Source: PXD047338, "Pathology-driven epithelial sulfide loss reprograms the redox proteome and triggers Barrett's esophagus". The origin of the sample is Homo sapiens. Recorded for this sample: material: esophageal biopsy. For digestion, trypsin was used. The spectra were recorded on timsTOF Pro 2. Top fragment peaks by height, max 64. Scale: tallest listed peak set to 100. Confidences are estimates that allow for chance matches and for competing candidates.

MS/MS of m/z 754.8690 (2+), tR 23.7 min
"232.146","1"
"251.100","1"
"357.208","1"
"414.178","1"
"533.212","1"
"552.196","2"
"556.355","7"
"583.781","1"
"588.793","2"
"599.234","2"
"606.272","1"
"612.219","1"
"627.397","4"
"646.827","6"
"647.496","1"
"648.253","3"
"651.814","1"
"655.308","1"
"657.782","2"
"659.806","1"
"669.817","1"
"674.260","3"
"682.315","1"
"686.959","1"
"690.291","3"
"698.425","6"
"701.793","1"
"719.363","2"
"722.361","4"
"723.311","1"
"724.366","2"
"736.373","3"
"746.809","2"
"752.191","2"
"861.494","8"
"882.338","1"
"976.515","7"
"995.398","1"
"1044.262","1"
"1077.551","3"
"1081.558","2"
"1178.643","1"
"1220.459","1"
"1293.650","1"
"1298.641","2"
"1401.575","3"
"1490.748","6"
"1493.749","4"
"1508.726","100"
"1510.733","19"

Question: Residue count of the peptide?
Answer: 15 residues.

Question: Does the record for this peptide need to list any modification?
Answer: No, nothing to report.

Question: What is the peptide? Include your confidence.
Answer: TDGGTTDYAAPVKGR
How sure: near certain, 99%

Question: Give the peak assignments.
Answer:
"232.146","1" [?]
"251.100","1" [?]
"357.208","1" [?]
"414.178","1" [?]
"533.212","1" [b6]
"552.196","2" [?]
"556.355","7" [y5]
"583.781","1" [?]
"588.793","2" [?]
"599.234","2" [?]
"606.272","1" [?]
"612.219","1" [?]
"627.397","4" [y6]
"646.827","6" [y13²⁺]
"647.496","1" [?]
"648.253","3" [b7]
"651.814","1" [?]
"655.308","1" [?]
"657.782","2" [?]
"659.806","1" [?]
"669.817","1" [?]
"674.260","3" [?]
"682.315","1" [?]
"686.959","1" [?]
"690.291","3" [?]
"698.425","6" [y7]
"701.793","1" [?]
"719.363","2" [?]
"722.361","4" [?]
"723.311","1" [?]
"724.366","2" [?]
"736.373","3" [?]
"746.809","2" [?]
"752.191","2" [?]
"861.494","8" [y8]
"882.338","1" [b9]
"976.515","7" [y9]
"995.398","1" [?]
"1044.262","1" [?]
"1077.551","3" [y10]
"1081.558","2" [?]
"1178.643","1" [?]
"1220.459","1" [?]
"1293.650","1" [?]
"1298.641","2" [?]
"1401.575","3" [?]
"1490.748","6" [?]
"1493.749","4" [?]
"1508.726","100" [parent]
"1510.733","19" [?]

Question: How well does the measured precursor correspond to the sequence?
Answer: The calculated m/z comes out at 754.8706, for an error of -2.1 ppm.

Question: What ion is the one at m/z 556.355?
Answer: Ion: y5. m/z: 556.355. Corresponds to the last 5 residues (PVKGR), charge 1+.

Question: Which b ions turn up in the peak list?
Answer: b6, b7 and b9.